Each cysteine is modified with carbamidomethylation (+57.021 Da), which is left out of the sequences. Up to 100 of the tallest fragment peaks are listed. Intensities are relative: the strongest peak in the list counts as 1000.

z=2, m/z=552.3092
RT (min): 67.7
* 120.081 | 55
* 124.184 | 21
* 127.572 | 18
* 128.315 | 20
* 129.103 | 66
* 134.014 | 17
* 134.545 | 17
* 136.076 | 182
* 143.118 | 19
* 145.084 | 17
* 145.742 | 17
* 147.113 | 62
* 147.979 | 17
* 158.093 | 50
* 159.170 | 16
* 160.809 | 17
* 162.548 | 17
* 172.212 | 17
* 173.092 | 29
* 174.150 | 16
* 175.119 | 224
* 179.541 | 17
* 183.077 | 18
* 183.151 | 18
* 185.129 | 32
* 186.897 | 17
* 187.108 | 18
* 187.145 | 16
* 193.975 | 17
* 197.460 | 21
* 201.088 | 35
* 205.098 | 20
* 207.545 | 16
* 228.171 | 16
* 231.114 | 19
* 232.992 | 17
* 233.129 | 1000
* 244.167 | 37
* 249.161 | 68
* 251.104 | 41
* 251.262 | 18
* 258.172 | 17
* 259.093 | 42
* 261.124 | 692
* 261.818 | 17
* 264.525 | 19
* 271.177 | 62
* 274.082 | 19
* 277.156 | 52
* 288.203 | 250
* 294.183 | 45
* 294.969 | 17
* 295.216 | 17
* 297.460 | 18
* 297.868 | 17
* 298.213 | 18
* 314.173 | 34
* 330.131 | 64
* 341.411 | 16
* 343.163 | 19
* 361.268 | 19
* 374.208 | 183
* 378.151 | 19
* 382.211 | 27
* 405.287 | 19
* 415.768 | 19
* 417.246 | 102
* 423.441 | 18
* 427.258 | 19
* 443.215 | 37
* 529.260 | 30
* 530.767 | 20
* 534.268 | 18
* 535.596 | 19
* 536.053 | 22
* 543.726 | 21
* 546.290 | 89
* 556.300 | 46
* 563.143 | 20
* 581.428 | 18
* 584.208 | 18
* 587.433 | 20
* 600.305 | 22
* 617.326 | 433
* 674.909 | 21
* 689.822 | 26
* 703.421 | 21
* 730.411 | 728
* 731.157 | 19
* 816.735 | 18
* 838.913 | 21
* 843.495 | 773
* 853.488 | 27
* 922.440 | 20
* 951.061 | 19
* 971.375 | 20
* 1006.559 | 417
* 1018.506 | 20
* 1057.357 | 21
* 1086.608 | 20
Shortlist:
1) PYILAEELR, 99%
Mods: none | Calculated monoisotopic mass: 1102.6023 Da | Mass error: +1.4 ppm | Backbone bonds with an ion: 8 of 8 | Organism: Homo sapiens
Peak assignments:
ion	m/z
imm(Y)	136.076
y1-NH3	158.093
int AE-CO	173.092
y1	175.119
int AE-H2O	183.077
int LA	185.129
int AE	201.088
a2	233.129
int YI-CO	249.161
int EE	259.093
b2	261.124
y2-NH3	271.177
int YI	277.156
y2	288.203
int ILA	298.213
int LAE	314.173
int AEE	330.131
b3	374.208
y3	417.246
int ILAE	427.258
int LAEE	443.215
y4-NH3	529.260
y4	546.290
y5-NH3	600.305
y5	617.326
y6	730.411
y7	843.495
y8	1006.559

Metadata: Sample source (organism): Homo sapiens. Experimental condition: clinical group: histologically normal; time: adult; material: heart; extract: basic reversed-phase peptide fractionation; method: basic reversed-phase fractionation, LTQ Orbitrap Elite; fraction: 24. The protein sample was treated with trypsin for digestion. The fragments were produced by HCD.